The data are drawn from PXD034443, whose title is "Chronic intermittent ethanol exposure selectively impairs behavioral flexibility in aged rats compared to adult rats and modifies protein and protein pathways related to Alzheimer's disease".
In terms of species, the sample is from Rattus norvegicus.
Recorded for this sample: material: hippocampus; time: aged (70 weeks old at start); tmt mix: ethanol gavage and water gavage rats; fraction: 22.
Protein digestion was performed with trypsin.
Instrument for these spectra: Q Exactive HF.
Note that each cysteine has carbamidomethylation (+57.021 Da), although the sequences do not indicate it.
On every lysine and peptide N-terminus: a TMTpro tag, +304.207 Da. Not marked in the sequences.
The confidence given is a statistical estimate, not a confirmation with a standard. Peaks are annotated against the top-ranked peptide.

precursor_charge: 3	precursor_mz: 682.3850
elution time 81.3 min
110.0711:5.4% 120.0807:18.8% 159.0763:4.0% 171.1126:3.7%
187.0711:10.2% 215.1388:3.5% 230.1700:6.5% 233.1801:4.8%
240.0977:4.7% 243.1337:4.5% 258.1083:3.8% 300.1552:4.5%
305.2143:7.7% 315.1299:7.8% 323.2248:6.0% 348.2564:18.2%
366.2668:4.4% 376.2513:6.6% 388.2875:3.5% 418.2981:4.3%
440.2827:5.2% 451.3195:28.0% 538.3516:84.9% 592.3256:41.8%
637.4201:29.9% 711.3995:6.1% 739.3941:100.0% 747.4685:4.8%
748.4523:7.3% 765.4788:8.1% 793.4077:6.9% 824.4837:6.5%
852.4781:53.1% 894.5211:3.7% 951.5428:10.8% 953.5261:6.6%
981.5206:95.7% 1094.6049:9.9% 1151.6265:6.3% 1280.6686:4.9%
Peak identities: 739.3941 is b4 | 981.5206 is b6 | 538.3516 is y2 | 852.4781 is b5 | 592.3256 is b3 | 637.4201 is y3 | 451.3195 is y1 | 120.0807 is immonium F | 348.2564 is a1 | 951.5428 is y6 | 187.0711 is int. GE | 1094.6049 is b7 | 765.4788 is y4 | 315.1299 is int. GEQ | 305.2143 is intact tag | 748.4523 is y4-NH3 | 953.5261 is a6 | 376.2513 is b1 | 824.4837 is a5 | 1151.6265 is b8 | 711.3995 is a4 | 1280.6686 is b9 | 747.4685 is y4-H2O | 240.0977 is int. EQ-H2O | 300.1552 is int. EIG | 243.1337 is int. IE | 159.0763 is int. GE-CO | 258.1083 is int. EQ | 171.1126 is int. IG | 894.5211 is y5 | 215.1388 is int. IE-CO
Interpretation: ATDFIEIGEQVSK
How sure: 0.99
Modifications: only the fixed ones
Formula: C79[13C]14H151N17[15N]4O29
Error: -0.3 ppm
Explained intensity: 93%
Cleavages seen: 11 of 12
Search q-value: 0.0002